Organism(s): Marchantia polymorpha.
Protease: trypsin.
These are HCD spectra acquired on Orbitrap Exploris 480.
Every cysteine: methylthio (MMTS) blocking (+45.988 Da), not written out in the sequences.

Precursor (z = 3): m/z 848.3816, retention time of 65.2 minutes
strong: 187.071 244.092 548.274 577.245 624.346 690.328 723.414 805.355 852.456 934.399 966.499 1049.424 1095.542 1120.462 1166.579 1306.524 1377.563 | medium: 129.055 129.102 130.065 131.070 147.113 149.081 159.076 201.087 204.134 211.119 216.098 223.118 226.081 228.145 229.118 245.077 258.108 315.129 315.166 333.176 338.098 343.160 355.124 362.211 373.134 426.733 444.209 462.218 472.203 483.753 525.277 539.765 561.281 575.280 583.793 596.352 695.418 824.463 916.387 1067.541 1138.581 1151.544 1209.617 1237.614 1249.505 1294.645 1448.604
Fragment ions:
129.10	y1-H2O
147.11	y1
159.08	internal-GE-CO
187.07	internal-GE
201.09	internal-EA
204.13	y2
211.12	b2-NH3
216.10	internal-EN-CO
226.08	internal-EN-H2O
228.15	b2
229.12	internal-VE
244.09	internal-EN
245.08	internal-DE
258.11	internal-AGE
315.13	internal-NEA
315.17	y3-H2O
333.18	y3
343.16	internal-VEN
355.12	internal-ENE-H2O
362.21	b7^2+
373.13	internal-ENE
426.73	b8^2+
444.21	y4-H2O
462.22	y4
472.20	internal-VENE
483.75	b9^2+
525.28	b5
539.77	b10-NH3^2+
548.27	b10^2+
575.28	b11-NH3^2+
577.25	y5
583.79	b11^2+
596.35	a6
624.35	b6
690.33	y6
695.42	a7
723.41	b7
805.36	y7
824.46	a8
852.46	b8
916.39	y8-H2O
934.40	y8
966.50	b9
1049.42	y9
1067.54	a10
1095.54	b10
1120.46	y10
1138.58	a11
1166.58	b11
1209.62	a12
1237.61	b12
1249.51	y11
1294.65	b13
1306.52	y12
1377.56	y13
1448.60	y14
Rank 1: ARPEAVVENEAAGEADEDLDEEGK
Probability: 0.99
Molecular formula: C103H163N29O46
Monoisotopic mass: 2542.1307 Da
Precursor error: -3.0 ppm
Intensity explained: 94%
Taxon: Marchantia polymorpha
Observed mass: 2542.123 Da